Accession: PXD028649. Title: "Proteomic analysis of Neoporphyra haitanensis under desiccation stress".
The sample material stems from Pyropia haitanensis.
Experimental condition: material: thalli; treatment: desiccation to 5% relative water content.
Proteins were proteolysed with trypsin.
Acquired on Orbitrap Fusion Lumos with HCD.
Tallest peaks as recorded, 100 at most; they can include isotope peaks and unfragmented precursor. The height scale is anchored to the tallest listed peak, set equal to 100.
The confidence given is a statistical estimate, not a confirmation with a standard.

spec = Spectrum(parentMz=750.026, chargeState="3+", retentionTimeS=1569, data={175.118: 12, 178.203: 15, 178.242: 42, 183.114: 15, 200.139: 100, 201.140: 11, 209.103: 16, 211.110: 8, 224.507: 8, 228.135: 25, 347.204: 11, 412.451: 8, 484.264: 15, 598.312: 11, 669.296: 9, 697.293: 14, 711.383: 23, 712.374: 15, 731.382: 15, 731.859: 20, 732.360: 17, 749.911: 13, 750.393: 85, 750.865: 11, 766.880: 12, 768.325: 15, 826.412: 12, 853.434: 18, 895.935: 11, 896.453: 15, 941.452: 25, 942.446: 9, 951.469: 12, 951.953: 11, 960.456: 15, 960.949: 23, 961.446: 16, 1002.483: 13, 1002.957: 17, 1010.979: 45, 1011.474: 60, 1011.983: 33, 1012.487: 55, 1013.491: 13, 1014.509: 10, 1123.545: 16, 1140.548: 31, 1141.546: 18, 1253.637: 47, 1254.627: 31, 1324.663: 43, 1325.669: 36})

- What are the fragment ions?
  y1 at 175.118 | y3 at 347.204 | y4 at 484.264 | y5 at 598.312 | y6 at 711.383 | y7 at 826.412 | y8 at 941.452 | y10 at 1140.548 | y11 at 1253.637 | y12 at 1324.663 | y14++ at 766.880 | y16++ at 895.935 | y17++ at 960.456 | y18++ at 1010.979 | b2 at 228.135 | y17-NH3++ at 951.953 | b2-NH3 at 211.110 | a2 at 200.139 | int. AH at 209.103 | a2 isotope at 201.140 | y17++ isotope at 960.949 | y17++ 2nd isotope at 961.446 | y18++ isotope at 1011.474 | y18++ 2nd isotope at 1011.983 | y18++ 3rd isotope at 1012.487 | y10 isotope at 1141.546 | y12 isotope at 1325.669

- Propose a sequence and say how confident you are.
  NLTEEEAHALQADDLNHATR [99%]

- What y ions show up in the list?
  y1, y3, y4, y5, y6, y7, y8, y10, y11, y12, y14, y16, y17 and y18.

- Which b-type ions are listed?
  b2.

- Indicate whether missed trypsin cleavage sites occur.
  Missed sites: 0.